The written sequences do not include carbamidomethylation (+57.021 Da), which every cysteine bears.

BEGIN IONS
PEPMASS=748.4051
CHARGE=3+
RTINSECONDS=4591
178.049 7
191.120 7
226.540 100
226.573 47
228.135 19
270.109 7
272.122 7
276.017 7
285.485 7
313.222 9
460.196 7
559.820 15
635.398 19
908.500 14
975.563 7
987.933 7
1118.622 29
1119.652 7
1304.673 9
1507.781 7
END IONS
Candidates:
1. IGGIGVDVVEGEPITGDHPLLR	low
Neutral mass: 2242.193 Da
Peak labels: 228.135 [b3], 272.122 [int GVD], 559.820 [y10++], 635.398 [y5], 908.500 [y8], 1118.622 [y10], 1304.673 [y12]

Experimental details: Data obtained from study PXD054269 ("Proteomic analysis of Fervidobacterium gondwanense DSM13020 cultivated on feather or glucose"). The sample under study is from Fervidobacterium gondwanense DSM 13020. Recorded for this sample: strain: DSM 13020; genome: CP126501. Proteolysis was carried out with trypsin. What were the spectra measured on? Orbitrap Exploris 480.